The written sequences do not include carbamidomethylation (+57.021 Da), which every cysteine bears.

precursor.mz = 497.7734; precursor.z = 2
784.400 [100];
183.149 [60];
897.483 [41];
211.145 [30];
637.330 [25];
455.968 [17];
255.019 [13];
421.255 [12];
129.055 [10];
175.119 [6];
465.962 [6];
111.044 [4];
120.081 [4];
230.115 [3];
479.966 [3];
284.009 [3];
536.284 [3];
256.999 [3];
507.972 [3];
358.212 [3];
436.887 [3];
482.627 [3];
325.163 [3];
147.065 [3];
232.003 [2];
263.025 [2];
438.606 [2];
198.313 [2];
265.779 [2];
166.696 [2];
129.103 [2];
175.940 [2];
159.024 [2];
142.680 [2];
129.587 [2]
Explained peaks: y(1) +R at 175.119 | y(3) +FV at 421.255 | y(4) +D at 536.284 | y(5) +T at 637.330 | y(6) +F at 784.400 | y(7) +L at 897.483 | b(2) +PL at 211.145 | b(3) +F at 358.212 | a(2) at 183.149 | immonium F at 120.081
Leading candidate: PLFTDFVR
Reliability: 99%
Alternatives: nothing close
Modified residues: none
Error: +3.9 ppm
Intensity explained: 74%
Source protein: Doublesex- and mab-3-related transcription factor B1 (DMRTB1, Q96MA1)
Species: Homo sapiens
Measured neutral mass: 993.532 Da
Residues whose order the peaks leave open: F6-V7

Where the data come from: Organism of origin: Homo sapiens. Fragmented by HCD.